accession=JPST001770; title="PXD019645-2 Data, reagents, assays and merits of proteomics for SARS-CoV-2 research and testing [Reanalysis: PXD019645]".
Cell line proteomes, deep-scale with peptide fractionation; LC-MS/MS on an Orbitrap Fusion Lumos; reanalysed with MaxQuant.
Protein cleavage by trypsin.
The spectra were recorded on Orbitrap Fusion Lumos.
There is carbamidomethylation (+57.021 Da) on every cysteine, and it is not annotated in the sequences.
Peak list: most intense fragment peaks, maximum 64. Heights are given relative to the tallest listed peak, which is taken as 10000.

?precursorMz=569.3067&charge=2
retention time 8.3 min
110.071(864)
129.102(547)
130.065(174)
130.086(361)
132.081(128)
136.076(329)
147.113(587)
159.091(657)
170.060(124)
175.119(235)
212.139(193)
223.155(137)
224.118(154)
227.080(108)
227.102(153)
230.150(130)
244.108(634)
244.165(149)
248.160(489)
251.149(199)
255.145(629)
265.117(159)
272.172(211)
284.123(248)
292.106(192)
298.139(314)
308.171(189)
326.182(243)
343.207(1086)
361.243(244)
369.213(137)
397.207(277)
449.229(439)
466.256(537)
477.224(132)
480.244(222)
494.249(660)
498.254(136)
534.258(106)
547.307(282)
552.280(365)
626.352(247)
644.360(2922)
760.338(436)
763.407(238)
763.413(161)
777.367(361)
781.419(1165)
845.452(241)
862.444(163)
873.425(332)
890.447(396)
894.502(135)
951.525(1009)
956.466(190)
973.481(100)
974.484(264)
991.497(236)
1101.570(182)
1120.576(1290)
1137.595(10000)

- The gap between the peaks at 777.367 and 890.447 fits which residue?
  The gap comes to 113.080. The residue that fits is leucine or isoleucine (L/I), residue mass 113.084.

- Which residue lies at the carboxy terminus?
  Lysine (K)

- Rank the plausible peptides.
    WGLHPGELTK	confident

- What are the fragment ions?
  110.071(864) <imm H>
129.102(547) <y1-H2O>
130.065(174) <unknown>
130.086(361) <y1-NH3>
132.081(128) <unknown>
136.076(329) <unknown>
147.113(587) <y1>
159.091(657) <imm W>
170.060(124) <unknown>
175.119(235) <unknown>
212.139(193) <unknown>
223.155(137) <unknown>
224.118(154) <unknown>
227.080(108) <unknown>
227.102(153) <unknown>
230.150(130) <y2-H2O>
244.108(634) <b2>
244.165(149) <unknown>
248.160(489) <y2>
251.149(199) <unknown>
255.145(629) <unknown>
265.117(159) <unknown>
272.172(211) <unknown>
284.123(248) <internal PGE>
292.106(192) <unknown>
298.139(314) <unknown>
308.171(189) <internal GLH>
326.182(243) <unknown>
343.207(1086) <unknown>
361.243(244) <y3>
369.213(137) <unknown>
397.207(277) <internal PGEL>
449.229(439) <unknown>
466.256(537) <a4>
477.224(132) <unknown>
480.244(222) <unknown>
494.249(660) <b4>
498.254(136) <internal PGELT>
534.258(106) <unknown>
547.307(282) <y5>
552.280(365) <unknown>
626.352(247) <y6-H2O>
644.360(2922) <y6>
760.338(436) <unknown>
763.407(238) <y7-H2O>
763.413(161) <unknown>
777.367(361) <b7>
781.419(1165) <y7>
845.452(241) <unknown>
862.444(163) <unknown>
873.425(332) <unknown>
890.447(396) <b8>
894.502(135) <y8>
951.525(1009) <y9>
956.466(190) <unknown>
973.481(100) <b9-H2O>
974.484(264) <unknown>
991.497(236) <b9>
1101.570(182) <unknown>
1120.576(1290) <unknown>
1137.595(10000) <precursor>

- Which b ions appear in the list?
  b2, b4, b7, b8 and b9.